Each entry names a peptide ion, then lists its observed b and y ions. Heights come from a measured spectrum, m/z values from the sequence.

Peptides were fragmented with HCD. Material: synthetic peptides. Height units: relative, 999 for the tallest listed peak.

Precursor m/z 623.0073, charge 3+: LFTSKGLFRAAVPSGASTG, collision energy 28
177.087 733 y2
261.160 299 b2
264.119 179 y3
362.207 99 b3
392.178 12 y5
449.239 19 b4
525.808 21 b9++
561.327 20 b10++
576.262 108 y7
577.334 71 b5
596.846 142 b11++
617.333 117 y13++
634.356 23 b6
646.380 873 b12++
694.906 63 b13++
738.422 257 b14++
747.440 23 b7
753.407 151 y16++
766.933 804 b15++
802.451 999 b16++
803.931 21 y17++
845.967 429 b17++
1050.609 22 b9
1192.684 46 b11
1291.752 321 b12

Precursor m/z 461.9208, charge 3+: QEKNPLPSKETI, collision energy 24
132.102 8 y1
233.150 3 y2
250.627 2 b4++
258.108 4 b2
299.153 168 b5++
337.690 95 y6++
355.695 90 b6++
386.203 4 b3
442.758 3 y8++
490.287 19 y4
500.246 55 b4
577.319 28 y5
597.299 44 b5
626.830 9 b11++
628.348 4 y11++
674.372 999 y6
710.383 20 b6

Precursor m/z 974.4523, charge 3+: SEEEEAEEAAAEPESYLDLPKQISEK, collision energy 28
147.113 67 y1
217.082 423 b2
276.155 26 y2
346.124 254 b3
363.187 220 y3
475.167 187 b4
476.271 74 y4
604.210 136 b5
604.330 76 y5
675.247 155 b6
710.888 61 y12++
732.425 36 y6
775.409 51 y13++
804.289 92 b7
823.935 999 y14++
829.478 646 y7
888.457 198 y15++
923.975 307 y16++
933.332 77 b8
942.562 285 y8
959.494 417 y17++
995.012 254 y18++
1004.369 62 b9
1057.589 206 y9
1059.534 182 y19++
1075.406 32 b10
1124.055 178 y20++
1159.573 215 y21++
1170.673 162 y10
1224.095 70 y22++
1288.616 27 y23++
1333.736 81 y11
1420.768 114 y12
1549.811 36 y13
1646.864 390 y14
1775.906 29 y15

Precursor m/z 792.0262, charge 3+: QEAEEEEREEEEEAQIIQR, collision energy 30
175.119 151 y1
258.108 280 b2
303.178 146 y2
329.146 128 b3
416.262 275 y3
529.346 211 y4
657.404 274 y5
728.441 361 y6
765.381 133 y12++
829.903 216 y13++
857.484 283 y7
894.424 333 y14++
958.945 404 y15++
986.527 160 y8
1023.467 292 y16++
1058.985 999 y17++
1115.569 136 y9

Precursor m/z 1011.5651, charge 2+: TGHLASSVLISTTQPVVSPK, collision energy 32
244.166 204 y2
296.135 999 b3
331.198 303 y3
409.219 490 b4
430.266 131 y4
480.257 372 b5
567.289 150 b6
626.387 602 y6
753.389 255 b8
866.473 288 b9
956.541 118 y9
979.557 320 b10
1043.573 240 y10
1156.657 182 y11
1269.741 149 y12
1368.810 102 y13
1455.842 146 y14
1542.874 136 y15
1613.911 248 y16

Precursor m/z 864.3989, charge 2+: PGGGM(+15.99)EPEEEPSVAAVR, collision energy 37
155.081 86 b2
175.119 175 y1
212.103 100 b3
269.124 196 b4
274.187 28 y2
345.224 53 y3
416.160 137 b5
416.262 101 y4
515.330 37 y5
545.202 146 b6
592.301 44 y11++
602.362 29 y6
699.415 602 y7
771.298 10 b8
828.457 200 y8
900.340 13 b9
957.500 175 y9
1029.383 28 b10
1086.543 90 y10
1183.595 999 y11
1312.638 114 y12

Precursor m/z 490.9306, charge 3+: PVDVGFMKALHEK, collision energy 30
147.113 184 y1
197.128 243 b2
207.111 26 y3++
276.155 158 y2
299.171 27 y5++
312.155 299 b3
363.219 82 y6++
411.224 80 b4
413.214 188 y3
428.739 66 y7++
468.245 101 b5
473.247 49 b9++
502.273 62 y8++
526.298 143 y4
529.789 17 b10++
530.784 317 y9++
580.318 434 y10++
597.336 405 y5
615.314 149 b6
637.832 999 y11++
662.840 34 b12++
687.366 799 y12++
725.430 268 y6
746.354 30 b7
856.471 167 y7
945.486 14 b9
1003.539 48 y8
1058.570 23 b10
1060.561 179 y9
1159.629 14 y10

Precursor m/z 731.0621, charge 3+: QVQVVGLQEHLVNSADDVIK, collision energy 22
147.113 101 y1
228.134 268 b2
260.197 40 y2
356.193 96 b3
455.261 70 b4
537.295 147 y10++
554.330 48 b5
605.825 37 y11++
660.356 41 y6
734.376 114 y13++
790.918 82 y14++
819.428 999 y15++
861.431 114 y8
868.963 535 y16++
918.497 282 y17++
960.500 56 y9
966.495 52 b18++
982.526 433 y18++

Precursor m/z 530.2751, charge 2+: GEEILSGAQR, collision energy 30
175.119 59 y1
187.071 533 b2
259.638 6 y5++
303.178 35 y2
316.114 605 b3
316.180 34 y6++
372.722 6 y7++
374.215 39 y3
429.198 208 b4
431.236 361 y4
437.243 8 y8++
518.268 999 y5
542.282 34 b5
629.314 16 b6
631.352 992 y6
744.436 281 y7
757.373 1 b8
873.479 156 y8

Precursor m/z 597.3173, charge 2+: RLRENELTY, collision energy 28
182.081 554 y1
270.192 42 b2
278.172 125 b4++
283.129 839 y2
335.193 173 b5++
399.714 999 b6++
426.294 180 b3
456.257 594 b7++
506.780 939 b8++
555.336 82 b4
639.298 57 y5
798.422 57 b6
911.506 67 b7
924.442 76 y7
1037.526 134 y8